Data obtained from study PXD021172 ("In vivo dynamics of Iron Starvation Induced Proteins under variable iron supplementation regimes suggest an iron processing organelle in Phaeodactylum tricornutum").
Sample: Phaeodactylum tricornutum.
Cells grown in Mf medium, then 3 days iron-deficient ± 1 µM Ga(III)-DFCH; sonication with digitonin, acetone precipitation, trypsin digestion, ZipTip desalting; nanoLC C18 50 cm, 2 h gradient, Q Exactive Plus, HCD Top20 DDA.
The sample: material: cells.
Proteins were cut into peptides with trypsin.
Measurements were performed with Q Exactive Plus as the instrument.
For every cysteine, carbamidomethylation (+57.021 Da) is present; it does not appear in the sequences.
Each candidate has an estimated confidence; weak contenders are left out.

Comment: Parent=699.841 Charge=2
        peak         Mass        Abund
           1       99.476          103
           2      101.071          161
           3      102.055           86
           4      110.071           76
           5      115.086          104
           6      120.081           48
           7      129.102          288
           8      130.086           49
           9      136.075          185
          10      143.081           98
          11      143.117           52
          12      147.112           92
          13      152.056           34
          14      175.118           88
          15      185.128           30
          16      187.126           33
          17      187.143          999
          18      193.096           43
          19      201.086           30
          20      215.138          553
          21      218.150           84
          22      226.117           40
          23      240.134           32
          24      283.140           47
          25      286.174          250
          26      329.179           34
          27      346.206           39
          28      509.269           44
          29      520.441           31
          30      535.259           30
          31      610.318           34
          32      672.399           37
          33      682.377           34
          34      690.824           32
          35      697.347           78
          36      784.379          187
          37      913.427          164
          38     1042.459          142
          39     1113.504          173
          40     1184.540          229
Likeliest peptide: TLAAEESSTYQAK (99%)
Formula: C59H95N15O24
Calculated mass: 1397.6674 Da
Explained intensity: 85%
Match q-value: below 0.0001
Protein: PIN domain-containing protein (PTTT1_LOCUS35378, A0A8J9T0Y6)
Annotation: y1 +K (147.112), y2 +A (218.150), y3 +Q (346.206), y4 +Y (509.269), y5 +T (610.318), y6 +S (697.347), y7 +S (784.379), y8 +E (913.427), y9 +E (1042.459), y10 +A (1113.504), y11 +A (1184.540), b2 +TL (215.138), b3 +A (286.174), y1-H2O (129.102), y1-NH3 (130.086), y3-NH3 (329.179), a2 (187.143), prec-H2O^2 (690.824), internal AA-CO (115.086), internal AA (143.081), internal LA (185.128), internal AE (201.086), immonium Q (101.071), immonium E (102.055), immonium Y (136.075)